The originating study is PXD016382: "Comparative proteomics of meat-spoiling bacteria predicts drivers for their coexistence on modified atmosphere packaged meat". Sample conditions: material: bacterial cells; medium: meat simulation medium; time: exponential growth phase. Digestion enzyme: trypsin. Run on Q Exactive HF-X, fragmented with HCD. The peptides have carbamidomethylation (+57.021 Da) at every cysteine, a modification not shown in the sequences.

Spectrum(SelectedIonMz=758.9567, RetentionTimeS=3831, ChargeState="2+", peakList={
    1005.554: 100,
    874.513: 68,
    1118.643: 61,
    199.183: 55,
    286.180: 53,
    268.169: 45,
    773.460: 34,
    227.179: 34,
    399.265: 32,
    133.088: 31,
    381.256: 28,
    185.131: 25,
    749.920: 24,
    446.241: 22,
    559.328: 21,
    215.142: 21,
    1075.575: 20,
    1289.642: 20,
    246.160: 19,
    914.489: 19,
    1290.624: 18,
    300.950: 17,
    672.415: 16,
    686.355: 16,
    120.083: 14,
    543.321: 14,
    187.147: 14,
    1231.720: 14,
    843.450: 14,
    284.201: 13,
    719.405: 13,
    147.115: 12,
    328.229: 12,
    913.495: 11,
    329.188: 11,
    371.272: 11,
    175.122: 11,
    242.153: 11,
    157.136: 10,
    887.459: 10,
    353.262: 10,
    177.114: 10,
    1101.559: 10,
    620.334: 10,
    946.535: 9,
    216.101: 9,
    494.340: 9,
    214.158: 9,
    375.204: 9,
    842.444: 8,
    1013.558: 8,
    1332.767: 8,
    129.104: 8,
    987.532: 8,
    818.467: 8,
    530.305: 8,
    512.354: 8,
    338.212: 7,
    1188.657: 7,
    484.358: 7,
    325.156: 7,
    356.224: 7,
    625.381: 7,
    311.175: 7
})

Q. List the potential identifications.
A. IATLLMTTLIAEAR (prob. 99%)

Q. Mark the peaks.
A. 175.122 [y1]; 246.160 [y2]; 375.204 [y3]; 446.241 [y4]; 559.328 [y5]; 672.415 [y6]; 773.460 [y7]; 874.513 [y8]; 1005.554 [y9]; 1118.643 [y10]; 1231.720 [y11]; 1332.767 [y12]; 185.131 [b2]; 286.180 [b3]; 399.265 [b4]; 512.354 [b5]; 268.169 [b3-H2O]; 381.256 [b4-H2O]; 494.340 [b5-H2O]; 625.381 [b6-H2O]; 157.136 [a2]; 371.272 [a4]; 484.358 [a5]; 187.147 [internal TL-CO]; 199.183 [internal LL-CO]; 215.142 [internal TL]; 227.179 [internal LL]; 328.229 [internal TLL]
Looks chimeric with: QSLIEQVVSSLGEK (2+), giving 147.115 [y1]; 216.101 [b2]; 329.188 [b3]; 620.334 [y6]; 719.405 [y7]; 946.535 [y9]; 1075.575 [y10]